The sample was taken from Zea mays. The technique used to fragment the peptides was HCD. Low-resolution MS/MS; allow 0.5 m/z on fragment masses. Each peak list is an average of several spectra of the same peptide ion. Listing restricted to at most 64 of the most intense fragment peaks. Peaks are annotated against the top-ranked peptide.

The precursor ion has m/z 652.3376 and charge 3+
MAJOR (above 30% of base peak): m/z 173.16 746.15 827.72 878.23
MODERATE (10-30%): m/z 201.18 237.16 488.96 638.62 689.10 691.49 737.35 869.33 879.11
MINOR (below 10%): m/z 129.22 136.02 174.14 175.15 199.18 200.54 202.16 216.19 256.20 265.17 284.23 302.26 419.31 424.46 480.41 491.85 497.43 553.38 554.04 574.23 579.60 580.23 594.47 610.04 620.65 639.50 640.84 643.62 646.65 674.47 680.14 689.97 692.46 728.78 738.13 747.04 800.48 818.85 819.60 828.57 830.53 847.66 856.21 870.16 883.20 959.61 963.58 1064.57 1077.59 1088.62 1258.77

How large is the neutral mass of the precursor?
1953.991 Da, found by subtracting 1.00728 from the m/z and multiplying the difference by 3.

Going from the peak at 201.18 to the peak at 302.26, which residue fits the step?
Gap of 101.08 observed, consistent with residue mass 101.05 for threonine (T).

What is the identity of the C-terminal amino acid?
Arginine, written R.

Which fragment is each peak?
{"imm Y": 136.02, "a2": 173.16, "y1": 175.15, "b2": 201.18, "b3-H2O": 284.23, "b3": 302.26, "y7^2+": 424.46, "y8^2+": 488.96, "y4": 497.43, "y9^2+": 553.38, "y5": 594.47, "y10^2+": 610.04, "y11^2+": 638.62, "y12^2+": 689.10, "y6": 691.49, "y6 isotope": 692.46, "b7": 737.35, "y13^2+": 746.15, "y14^2+": 827.72, "y15-H2O^2+ or y15-NH3^2+": 869.33, "y15^2+": 878.23, "y9-NH3": 1088.62}

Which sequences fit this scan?
1) SLTYNTGIEERPPPPQR [99%]

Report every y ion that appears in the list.
y1, y4, y5, y6, y7, y8, y9, y10, y11, y12, y13, y14 and y15.

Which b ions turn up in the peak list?
b2, b3 and b7.

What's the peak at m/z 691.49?
m/z 691.49 is due to y6, that is, the last 6 residues (PPPPQR), charge 1+.